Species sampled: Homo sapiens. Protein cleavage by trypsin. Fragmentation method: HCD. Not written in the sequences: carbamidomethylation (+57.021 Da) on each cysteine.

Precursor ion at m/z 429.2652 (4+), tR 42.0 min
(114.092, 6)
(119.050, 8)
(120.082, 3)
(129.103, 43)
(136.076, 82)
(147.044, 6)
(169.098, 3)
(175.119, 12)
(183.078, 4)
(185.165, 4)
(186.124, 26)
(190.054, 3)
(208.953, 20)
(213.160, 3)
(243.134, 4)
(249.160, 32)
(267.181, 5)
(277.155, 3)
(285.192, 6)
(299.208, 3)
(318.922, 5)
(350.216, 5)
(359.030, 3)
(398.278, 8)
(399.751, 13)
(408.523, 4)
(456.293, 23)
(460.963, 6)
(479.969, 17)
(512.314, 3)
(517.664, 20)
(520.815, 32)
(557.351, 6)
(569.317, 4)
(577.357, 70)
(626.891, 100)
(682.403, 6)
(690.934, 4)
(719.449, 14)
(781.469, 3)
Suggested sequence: YLGKVLELVLRSPAR (0.99)
Monoisotopic mass: 1713.0301 Da | Error: +0.9 ppm | Bond coverage: 10 of 14 | Measured neutral mass: 1713.032 Da | Order not fixed by the main ion series: L10-A14
Peak identities:
- y1, 175.12
- y6++, 350.22
- y7++, 399.75
- y8++, 456.29
- y9++, 520.82
- y10++, 577.36
- y11++, 626.89
- y12++, 690.93
- y12+++, 460.96
- y13++, 719.45
- y13+++, 479.97
- y14+++, 517.66
- b2, 277.16
- y5-NH3, 569.32
- y6-NH3, 682.40
- y7-NH3, 781.47
- a2, 249.16
- PA internal, 169.10
- VL-CO internal, 185.17
- GK internal, 186.12
- VL internal, 213.16
- LE internal, 243.13
- GKV internal, 285.19
- LGK internal, 299.21
- LGKV internal, 398.28
- immonium Y, 136.08